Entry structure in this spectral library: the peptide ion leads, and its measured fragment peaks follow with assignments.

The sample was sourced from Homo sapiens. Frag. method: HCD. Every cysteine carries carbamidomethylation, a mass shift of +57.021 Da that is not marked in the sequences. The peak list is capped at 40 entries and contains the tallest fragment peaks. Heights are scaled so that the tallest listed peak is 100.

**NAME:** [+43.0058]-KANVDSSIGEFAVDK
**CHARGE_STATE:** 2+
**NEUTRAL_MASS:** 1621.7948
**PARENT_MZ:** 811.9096
|Mass|Abund|assignment|
|:---|:---|:---|
|120.081|13|imm F|
|127.087|100||
|129.102|20|y1-H2O|
|136.076|11||
|144.113|31|a1|
|147.113|17|y1|
|175.119|10||
|186.088|11|internal-AN|
|186.124|33|internal-NV-CO|
|198.124|55||
|214.119|15|internal-NV|
|215.150|20|a2|
|226.119|39|b2-NH3|
|243.145|25|b2|
|262.140|44|y2|
|312.167|12||
|329.146|9|internal-NVD|
|334.140|11|internal-GEF|
|340.162|57|b3-NH3|
|348.156|9|internal-EFA|
|357.189|23|b3|
|361.208|26|y3|
|405.177|16|internal-GEFA|
|411.235|14||
|432.246|36|y4|
|439.230|16|b4-NH3|
|456.258|9|b4|
|579.315|36|y5|
|708.359|10|y6|
|765.380|67|y7|
|878.466|23|y8|
|892.420|11||
|963.456|18||
|965.497|24|y9|
|1052.529|41|y10|
|1062.523|11||
|1149.545|9|y11-H2O|
|1167.556|79|y11|
|1266.624|21|y12|
|1380.667|17|y13|
END
Match confidence: 0.99

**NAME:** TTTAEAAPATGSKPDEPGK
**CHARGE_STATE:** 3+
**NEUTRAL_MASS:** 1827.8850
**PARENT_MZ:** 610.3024
|Mass|Abund|assignment|
|:---|:---|:---|
|102.055|13|imm E|
|112.076|17||
|129.102|53|y1-H2O|
|130.086|89|y1-NH3|
|141.102|16|internal-AP-CO|
|145.097|42|internal-TA-CO|
|147.112|17|y1|
|155.081|15|internal-PG|
|157.097|36||
|159.076|15|internal-TG|
|169.097|26|internal-AP|
|173.092|61|internal-TA|
|175.108|69|a2|
|185.092|62|b2-H2O|
|201.087|43|internal-AE|
|203.102|49|b2|
|204.135|16|y2|
|239.095|30||
|268.130|15||
|270.144|12|internal-PAT|
|272.124|33|internal-AEA|
|285.010|17||
|286.139|32|b3-H2O|
|299.062|24||
|301.187|71|y3|
|302.135|21|internal-TAE|
|355.069|100||
|373.170|16|internal-TAEA|
|412.217|14|y4-H2O|
|542.291|15|internal-PATGSK|
|583.299|17|y12-H2O++|
|592.301|79|y12++|
|627.823|20|y13++|
|642.309|48|y6|
|727.860|12|y15++|
|754.369|12|y16-H2O++|
|883.415|17||
|914.460|20|y9|
|1015.509|18|y10|
|1183.597|63|y12|
END
Match confidence: 0.99